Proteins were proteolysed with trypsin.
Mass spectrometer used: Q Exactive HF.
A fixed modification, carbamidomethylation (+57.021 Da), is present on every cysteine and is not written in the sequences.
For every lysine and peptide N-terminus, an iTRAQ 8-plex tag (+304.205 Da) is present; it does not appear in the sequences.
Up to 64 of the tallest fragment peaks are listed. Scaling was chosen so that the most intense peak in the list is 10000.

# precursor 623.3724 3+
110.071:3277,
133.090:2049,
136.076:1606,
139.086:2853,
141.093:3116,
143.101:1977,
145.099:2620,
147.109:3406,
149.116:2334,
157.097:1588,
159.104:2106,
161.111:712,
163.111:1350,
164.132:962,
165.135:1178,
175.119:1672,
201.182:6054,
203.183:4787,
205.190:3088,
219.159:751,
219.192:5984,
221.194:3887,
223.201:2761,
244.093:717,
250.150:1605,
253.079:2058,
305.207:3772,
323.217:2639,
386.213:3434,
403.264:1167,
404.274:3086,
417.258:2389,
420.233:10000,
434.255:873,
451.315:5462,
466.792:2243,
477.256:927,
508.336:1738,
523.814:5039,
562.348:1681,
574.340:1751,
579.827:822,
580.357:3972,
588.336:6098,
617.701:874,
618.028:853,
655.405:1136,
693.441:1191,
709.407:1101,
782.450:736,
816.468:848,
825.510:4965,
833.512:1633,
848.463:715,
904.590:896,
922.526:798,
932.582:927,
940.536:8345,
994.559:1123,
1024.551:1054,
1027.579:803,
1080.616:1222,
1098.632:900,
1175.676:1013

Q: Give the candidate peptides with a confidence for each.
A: RLTSAVNEIEK
Posterior probability: 0.99
Competing matches: -

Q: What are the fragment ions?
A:
- y1+, 451.315
- y2+, 580.357
- y3+, 693.441
- b5+, 833.512
- b5++, 417.258
- b6+, 932.582
- b6++, 466.792
- b7++, 523.814
- b8+, 1175.676
- b8++, 588.336
- b10++, 709.407
- y2-H2O+, 562.348
- b8-NH3++, 579.827
- a6+, 904.590
- prec-NH3+++, 617.701

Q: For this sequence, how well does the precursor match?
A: Theory gives m/z 623.3736; the error is then -1.9 ppm.